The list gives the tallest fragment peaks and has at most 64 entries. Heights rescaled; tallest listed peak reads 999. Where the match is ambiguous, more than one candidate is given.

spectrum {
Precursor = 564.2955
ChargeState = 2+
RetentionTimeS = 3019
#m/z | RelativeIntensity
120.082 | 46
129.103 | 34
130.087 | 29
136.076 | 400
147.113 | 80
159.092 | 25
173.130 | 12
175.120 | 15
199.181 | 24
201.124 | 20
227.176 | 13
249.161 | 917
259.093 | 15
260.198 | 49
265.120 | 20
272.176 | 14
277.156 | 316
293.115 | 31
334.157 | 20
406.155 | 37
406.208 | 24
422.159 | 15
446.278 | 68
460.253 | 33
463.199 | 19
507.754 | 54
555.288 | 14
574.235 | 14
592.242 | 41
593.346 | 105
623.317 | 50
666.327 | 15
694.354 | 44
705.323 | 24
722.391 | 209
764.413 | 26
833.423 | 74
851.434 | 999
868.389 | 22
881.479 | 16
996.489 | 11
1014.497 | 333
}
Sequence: LYEEFWIK
Confidence in the match: very high, 99%
Error: +5.8 ppm | Share of listed intensity explained: 91% | Bonds covered: 7 of 7 | Neutral mass: 1126.576 Da | Residues whose order the peaks leave open: none
Peaks accounted for: [(851.434, "y6"), (249.161, "a2"), (136.076, "imm. Y"), (1014.497, "y7"), (277.156, "b2"), (722.391, "y5"), (593.346, "y4"), (147.113, "y1"), (833.423, "y6-H2O"), (446.278, "y3"), (507.754, "y7 2+"), (260.198, "y2"), (120.082, "imm. F"), (592.242, "int(EEFW)"), (129.103, "y1-H2O"), (293.115, "int(YE)"), (130.087, "y1-NH3"), (159.092, "imm. W"), (868.389, "b6"), (265.120, "int(YE-CO)"), (334.157, "int(FW)"), (463.199, "int(EFW)"), (259.093, "int(EE)"), (422.159, "int(YEE)"), (555.288, "p-H2O 2+"), (996.489, "y7-H2O")]

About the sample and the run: Sample from Homo sapiens. Precursors were fragmented using HCD.